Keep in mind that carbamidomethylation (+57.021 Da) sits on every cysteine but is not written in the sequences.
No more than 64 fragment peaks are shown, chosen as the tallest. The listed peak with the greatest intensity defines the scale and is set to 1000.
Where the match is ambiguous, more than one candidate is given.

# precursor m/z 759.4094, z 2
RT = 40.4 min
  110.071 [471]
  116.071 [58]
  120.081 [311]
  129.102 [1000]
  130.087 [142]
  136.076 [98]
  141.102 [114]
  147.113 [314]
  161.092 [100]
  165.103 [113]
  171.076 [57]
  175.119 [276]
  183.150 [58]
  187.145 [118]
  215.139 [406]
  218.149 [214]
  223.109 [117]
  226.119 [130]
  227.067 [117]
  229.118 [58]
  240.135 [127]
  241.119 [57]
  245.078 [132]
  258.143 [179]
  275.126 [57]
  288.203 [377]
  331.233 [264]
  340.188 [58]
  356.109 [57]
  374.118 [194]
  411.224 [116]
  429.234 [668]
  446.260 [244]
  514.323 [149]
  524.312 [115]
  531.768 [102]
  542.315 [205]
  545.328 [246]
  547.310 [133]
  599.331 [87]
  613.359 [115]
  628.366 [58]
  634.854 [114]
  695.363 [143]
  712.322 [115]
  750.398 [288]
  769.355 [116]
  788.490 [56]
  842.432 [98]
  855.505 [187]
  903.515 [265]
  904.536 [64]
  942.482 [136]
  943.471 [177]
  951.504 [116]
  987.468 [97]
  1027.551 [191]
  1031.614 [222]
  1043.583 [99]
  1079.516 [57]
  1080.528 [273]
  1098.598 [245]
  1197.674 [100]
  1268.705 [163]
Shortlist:
1. EDELKDLKGTIEK, near certain, 99%
Elemental formula: C65H112N16O25; Calculated monoisotopic mass: 1516.7985 Da; Mass error: +3.8 ppm; Explained intensity: 29%; Bonds covered: 7 of 12; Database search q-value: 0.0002; From protein: Myosin motor domain-containing protein (DPMN_026642, A0A9D4RDQ0); Protein positions: 1066-1078; Taxon: Dreissena polymorpha; Precursor neutral mass: 1516.804 Da; Order not shown by the fragments: E1-D2, L7-K8, G9-E12
Ion assignments:
- y1-H2O, 129.102
- y1, 147.113
- prec-H2O^2, 750.398
- y8, 903.515
- y9, 1031.614
- b3, 374.118
- y2-H2O, 258.143
- y1-NH3, 130.087
- y5, 547.310
- b2, 245.078
- b2-H2O, 227.067
- b6-H2O, 712.322
- y11-H2O^2, 628.366
- b3-H2O, 356.109
- y7, 788.490

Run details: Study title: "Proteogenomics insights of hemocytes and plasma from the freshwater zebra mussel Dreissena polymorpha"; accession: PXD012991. Organism(s): Dreissena polymorpha. Proteins were subjected to digestion with trypsin. Note that the instrument was Q Exactive.